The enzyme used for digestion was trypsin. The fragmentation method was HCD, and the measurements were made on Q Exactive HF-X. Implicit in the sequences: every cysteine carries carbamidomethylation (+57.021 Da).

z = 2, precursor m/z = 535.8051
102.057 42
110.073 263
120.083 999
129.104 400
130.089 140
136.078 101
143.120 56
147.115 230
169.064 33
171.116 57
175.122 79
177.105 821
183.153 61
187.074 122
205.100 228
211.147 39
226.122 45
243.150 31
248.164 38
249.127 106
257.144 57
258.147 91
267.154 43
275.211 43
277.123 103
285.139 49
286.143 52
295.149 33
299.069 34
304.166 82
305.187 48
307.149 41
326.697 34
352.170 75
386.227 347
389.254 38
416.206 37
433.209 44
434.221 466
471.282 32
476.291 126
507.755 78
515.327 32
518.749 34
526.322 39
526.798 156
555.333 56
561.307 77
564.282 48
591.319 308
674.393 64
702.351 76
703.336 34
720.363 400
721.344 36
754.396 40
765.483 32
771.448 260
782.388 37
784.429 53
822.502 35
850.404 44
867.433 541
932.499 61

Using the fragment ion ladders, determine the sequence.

Neutral mass 1069.596 Da (precursor m/z 535.8051, 2+).

y ladder (C-terminus first), start = water + proton (19.018):
y1 175.122: +156.104 = R
y2 304.166: +129.044 = E
y3 433.209: +129.043 = E
y4 561.307: +128.098 = K
y5 674.393: +113.086 = L/I
y6 771.448: +97.055 = P
Last y -> MH+ (whole peptide): 299.15 = perhaps L/I + W (order unknown)

From these steps alone: <299.15>PLKEER. Each L may be isoleucine.

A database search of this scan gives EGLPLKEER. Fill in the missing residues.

The gap of 299.15 is EGL, calculated 299.148.
Whole peptide: calculated 1069.577 Da, measured 1069.596.

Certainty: confident
Fragment matches: 175.122 = y1, 304.166 = y2, 433.209 = y3, 561.307 = y4, 674.393 = y5, 771.448 = y6, 386.227 = y6++, 471.282 = y8++, 187.074 = b2, 169.064 = b2-H2O, 102.057 = a1, 526.798 = precursor-H2O++